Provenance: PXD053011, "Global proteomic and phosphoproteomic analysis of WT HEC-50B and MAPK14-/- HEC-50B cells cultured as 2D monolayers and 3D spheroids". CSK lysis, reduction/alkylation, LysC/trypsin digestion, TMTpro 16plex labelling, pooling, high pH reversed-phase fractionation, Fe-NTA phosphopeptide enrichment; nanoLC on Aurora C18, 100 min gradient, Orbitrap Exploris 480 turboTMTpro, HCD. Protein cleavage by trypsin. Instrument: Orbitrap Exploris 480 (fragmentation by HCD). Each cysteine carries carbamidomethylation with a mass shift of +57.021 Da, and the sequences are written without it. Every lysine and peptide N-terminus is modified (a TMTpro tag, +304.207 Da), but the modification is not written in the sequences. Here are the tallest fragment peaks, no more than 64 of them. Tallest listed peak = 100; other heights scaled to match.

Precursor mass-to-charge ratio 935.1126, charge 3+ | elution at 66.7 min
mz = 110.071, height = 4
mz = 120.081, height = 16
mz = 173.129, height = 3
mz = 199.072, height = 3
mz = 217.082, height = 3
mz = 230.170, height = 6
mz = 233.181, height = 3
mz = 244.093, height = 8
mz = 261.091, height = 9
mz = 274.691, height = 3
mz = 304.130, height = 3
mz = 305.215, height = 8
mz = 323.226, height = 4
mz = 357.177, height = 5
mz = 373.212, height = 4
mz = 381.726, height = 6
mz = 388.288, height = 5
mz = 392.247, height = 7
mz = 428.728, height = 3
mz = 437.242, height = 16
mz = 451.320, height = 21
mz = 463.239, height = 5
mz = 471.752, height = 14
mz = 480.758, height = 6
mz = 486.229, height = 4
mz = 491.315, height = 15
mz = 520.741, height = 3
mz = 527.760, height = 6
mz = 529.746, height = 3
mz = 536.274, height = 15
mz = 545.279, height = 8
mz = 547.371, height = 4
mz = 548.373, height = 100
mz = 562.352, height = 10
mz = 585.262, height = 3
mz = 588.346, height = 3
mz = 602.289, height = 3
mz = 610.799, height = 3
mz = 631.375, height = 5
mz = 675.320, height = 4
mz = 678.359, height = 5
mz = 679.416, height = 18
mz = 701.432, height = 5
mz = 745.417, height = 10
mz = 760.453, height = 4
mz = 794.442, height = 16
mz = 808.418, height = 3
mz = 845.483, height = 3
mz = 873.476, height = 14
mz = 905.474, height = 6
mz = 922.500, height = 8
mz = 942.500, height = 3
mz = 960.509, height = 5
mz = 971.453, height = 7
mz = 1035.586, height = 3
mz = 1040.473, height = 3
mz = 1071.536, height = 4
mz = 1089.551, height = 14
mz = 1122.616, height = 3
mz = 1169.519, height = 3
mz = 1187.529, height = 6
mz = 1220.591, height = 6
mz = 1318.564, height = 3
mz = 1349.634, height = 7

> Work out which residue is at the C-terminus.
Lysine [K].

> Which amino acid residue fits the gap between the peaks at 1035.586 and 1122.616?
A difference of 87.030 is observed; it matches serine (S), residue mass 87.032.

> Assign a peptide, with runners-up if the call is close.
SVAS(ph)NQSEMEFSSLQDMPK - 0.99

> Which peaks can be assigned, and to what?
immonium F at 120.081, internal SE-H2O at 199.072, internal SE at 217.082, internal QD at 244.093, internal EM at 261.091, y2 2+ at 274.691, cleaved tag at 305.215, internal LQD at 357.177, b1 at 392.247, y1 at 451.320, b2 at 491.315, y2 at 548.373, b3 at 562.352, b4-H3PO4 at 631.375, y3 at 679.416, b5-H3PO4 at 745.417, y4 at 794.442, b6-H3PO4 at 873.476, y5-NH3 at 905.474, y5 at 922.500, b7-H3PO4 at 960.509, b6 at 971.453, y6 at 1035.586, b7-H2O at 1040.473, b8-H3PO4 at 1089.551, y7 at 1122.616, b8-H2O at 1169.519, b8 at 1187.529, b9-H3PO4 at 1220.591, b9 at 1318.564, b10-H3PO4 at 1349.634

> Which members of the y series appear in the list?
y1, y2, y3, y4, y5, y6 and y7.

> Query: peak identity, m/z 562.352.
The signal at m/z 562.352 corresponds to b3, namely the first 3 residues (SVA), charge 1+.

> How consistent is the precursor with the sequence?
By calculation the m/z is 935.1107, which means an error of +2.0 ppm.

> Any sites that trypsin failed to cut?
No, none.